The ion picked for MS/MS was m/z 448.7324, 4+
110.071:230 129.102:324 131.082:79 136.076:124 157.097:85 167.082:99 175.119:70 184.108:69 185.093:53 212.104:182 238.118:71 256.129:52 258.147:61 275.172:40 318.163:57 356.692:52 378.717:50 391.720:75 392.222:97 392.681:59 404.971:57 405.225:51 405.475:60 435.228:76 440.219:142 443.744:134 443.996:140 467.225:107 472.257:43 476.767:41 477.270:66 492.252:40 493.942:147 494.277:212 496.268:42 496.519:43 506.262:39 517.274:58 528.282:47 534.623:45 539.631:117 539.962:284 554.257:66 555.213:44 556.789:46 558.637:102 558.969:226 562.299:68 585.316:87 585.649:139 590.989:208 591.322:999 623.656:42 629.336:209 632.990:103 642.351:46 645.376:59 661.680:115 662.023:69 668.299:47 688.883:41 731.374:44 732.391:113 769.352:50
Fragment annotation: 275.172 -> y2; 356.692 -> y6++; 506.262 -> y9++; 556.789 -> y10++; 517.274 -> b4; 129.102 -> y1-H2O; 258.147 -> y2-NH3; 110.071 -> immonium H; 136.076 -> immonium Y
Peptide: PKYQYTALDHKGDQK
Certainty: 0.90
Alternatives: -
Modifications: none
Chemical formula: C80H122N22O25
Monoisotopic mass: 1790.8951 Da
Precursor error: +3.0 ppm
Intensity explained: 14%
Backbone bonds with an ion: 5 of 14
Organism: Akkermansia muciniphila

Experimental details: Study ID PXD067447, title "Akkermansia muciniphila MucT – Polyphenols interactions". The sample was sourced from Akkermansia muciniphila ATCC BAA-835. Experimental condition: strain: MucT (ATCC BAA-835); material: cells; medium: basal medium; treatment: vehicle control; time: 21 h. Proteins were cut into peptides with trypsin. Fragment spectra were generated by HCD and measured on Orbitrap Exploris 480.